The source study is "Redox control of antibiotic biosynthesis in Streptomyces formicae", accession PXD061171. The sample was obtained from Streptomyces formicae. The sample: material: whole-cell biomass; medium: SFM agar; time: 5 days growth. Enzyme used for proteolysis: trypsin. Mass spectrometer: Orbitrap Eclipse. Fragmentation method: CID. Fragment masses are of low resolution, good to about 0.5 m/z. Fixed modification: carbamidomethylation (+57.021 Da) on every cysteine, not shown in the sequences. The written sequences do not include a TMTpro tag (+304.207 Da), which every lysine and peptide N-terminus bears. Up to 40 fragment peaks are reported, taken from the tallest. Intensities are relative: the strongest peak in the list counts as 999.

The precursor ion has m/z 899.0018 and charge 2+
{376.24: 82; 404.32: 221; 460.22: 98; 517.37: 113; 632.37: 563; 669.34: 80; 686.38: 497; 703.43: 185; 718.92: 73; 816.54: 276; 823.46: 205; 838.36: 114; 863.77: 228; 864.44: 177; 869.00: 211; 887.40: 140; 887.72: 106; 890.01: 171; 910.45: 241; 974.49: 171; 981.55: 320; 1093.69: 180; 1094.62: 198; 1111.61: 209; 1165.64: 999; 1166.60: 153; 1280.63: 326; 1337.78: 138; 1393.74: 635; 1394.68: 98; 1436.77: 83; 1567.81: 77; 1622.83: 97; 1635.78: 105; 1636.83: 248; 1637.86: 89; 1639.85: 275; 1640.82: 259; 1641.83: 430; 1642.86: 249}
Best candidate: VLDALASHPEVWR
Certainty: 0.99
Formula: C76[13C]7H130N20[15N]2O22
Mass error: -0.8 ppm
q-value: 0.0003
From protein: phospholipase C (KY5_5660, A0A291QGJ5)
Location: 365-377
Order taken from the database: P9-E10
Marked peaks:
a1: 376.24
b1: 404.32
y3: 460.22
b2: 517.37
b3: 632.37
y5-NH3 or b10²⁺: 669.34
y5: 686.38
b4: 703.43
b11²⁺: 718.92
b5: 816.54
y6: 823.46
p-H2O²⁺: 890.01
y7: 910.45
b7: 974.49
y8: 981.55
b8-H2O: 1093.69
y9: 1094.62
b8: 1111.61
y10: 1165.64
y10 iso1: 1166.60
y11: 1280.63
b10: 1337.78
y12: 1393.74
y12 iso1: 1394.68
b11: 1436.77
b12: 1622.83